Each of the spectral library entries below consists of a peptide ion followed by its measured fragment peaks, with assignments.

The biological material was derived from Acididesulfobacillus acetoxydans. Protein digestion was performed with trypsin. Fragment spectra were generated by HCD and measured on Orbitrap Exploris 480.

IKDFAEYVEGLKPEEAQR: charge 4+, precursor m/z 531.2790
> 102.055|10.4 imm(E)
> 120.081|6.9 imm(F)
> 129.103|71.4
> 136.076|46.9 imm(Y)
> 175.120|5.6 y1
> 187.072|3.8 int EG
> 201.124|3.9 int VE-CO
> 229.120|3.9 int VE
> 235.146|8.2 int YV-CO
> 242.187|6.2 b2
> 263.105|2.6 int DF
> 263.141|2.6 int YV
> 286.142|3.7 int VEG
> 300.158|3.4 int EGL
> 334.142|2.8 int DFA
> 365.183|4.1 y6++
> 374.219|4.7 y3
> 420.220|3.7 y7-H2O++
> 420.721|4.1 y7-NH3++
> 429.229|12.6 y7++
> 434.219|3.1 b7++
> 463.180|4.2
> 503.261|6.1 y4
> 514.283|25.4 y9++
> 551.296|3.3
> 569.798|22.8 y10-H2O++
> 575.320|3.7 b5
> 578.805|59.6 y10++
> 591.277|3.8
> 628.339|23.3 y11++
> 632.305|3.4 y5
> 650.359|3.1
> 676.359|2.8
> 704.365|18.4 b6
> 709.871|7.7 y12++
> 729.356|100.0 y6
> 754.347|3.3
> 839.441|3.2 y7-H2O
> 857.451|8.4 y7
> 867.430|21.2 b7
Confidence: 99%

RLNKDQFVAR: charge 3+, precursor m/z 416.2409
> 104.054|7.6
> 110.072|5.8
> 120.082|3.7 imm(F)
> 129.103|10.2
> 157.134|33.1
> 158.093|3.7 y1-NH3
> 175.120|27.2 y1
> 185.129|26.4
> 218.151|4.6
> 241.131|6.8
> 246.157|5.3 y2
> 274.121|5.8
> 302.117|4.2
> 305.179|5.4 b5-H2O++
> 305.676|4.7
> 314.183|6.6 b5++
> 317.130|6.0
> 345.226|20.3 y3
> 382.208|4.1
> 384.238|6.1 b3
> 388.203|3.3
> 398.244|4.6
> 400.220|3.5
> 407.727|4.1
> 410.567|3.4 precursor-NH3+++
> 410.903|4.0 precursor-NH3+++ isotope
> 432.261|4.9
> 474.266|8.5
> 492.298|11.7 y4
> 531.326|10.8
> 561.301|16.3
> 603.329|5.6 y5-NH3
> 617.363|3.4
> 620.362|6.6 y5
> 627.360|3.7 b5
> 630.324|4.3
> 648.334|100.0
> 701.353|8.2
> 719.372|41.0
> 735.384|3.3 y6
Confidence: 99%

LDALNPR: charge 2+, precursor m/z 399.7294
> 101.071|1.7
> 129.103|63.8
> 131.119|4.3
> 157.098|16.5
> 157.134|1.4
> 175.120|10.4 y1
> 183.115|2.5
> 185.166|2.2
> 201.124|4.3 a2
> 225.125|1.8
> 225.161|1.4
> 229.119|5.4 b2
> 240.099|1.4
> 242.152|8.5
> 255.147|1.6 y2-NH3
> 256.652|3.4
> 265.657|2.9
> 270.183|2.1
> 272.173|2.5 y2
> 274.188|8.1
> 300.156|1.4 b3
> 313.685|4.0
> 322.199|11.2
> 370.212|2.6
> 382.727|3.0
> 384.237|2.0
> 385.222|2.4
> 386.217|4.6 y3
> 402.248|32.8
> 495.270|2.9
> 499.303|4.3 y4
> 512.298|3.6
> 513.281|14.3
> 530.307|69.6
> 530.413|1.8
> 570.339|17.0 y5
> 608.353|2.6
> 626.362|5.6
> 643.392|100.0
> 685.367|18.0 y6
Confidence: 99%

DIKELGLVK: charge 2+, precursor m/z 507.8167
> 110.072|87.3
> 120.082|12.1
> 129.103|100.0 y1-H2O
> 130.087|17.2 y1-NH3
> 147.114|40.7 y1
> 159.113|17.6
> 175.120|47.2
> 195.089|30.1
> 201.125|70.9 a2
> 246.182|12.2 y2
> 322.659|11.6
> 377.199|13.3
> 385.252|20.3 y7-NH3++
> 388.234|28.8
> 393.759|43.6 y7++
> 416.291|12.6 y4
> 448.235|37.8
> 450.303|28.3 y8++
> 499.305|15.2 precursor-NH3++
> 501.316|46.4
> 503.297|12.7
> 529.372|20.9 y5
> 541.338|14.1
> 577.279|76.0
> 600.385|41.1
> 604.349|13.8
> 618.299|13.0
> 640.411|21.9 y6-H2O
> 658.417|49.7 y6
> 673.404|15.7
> 676.346|25.7
> 689.328|21.3
> 703.404|11.3
> 708.372|26.0
> 728.443|19.8
> 763.382|67.7
> 769.445|15.0 b7
> 786.515|60.9 y7
> 821.457|28.2
> 878.479|83.9
Confidence: 99%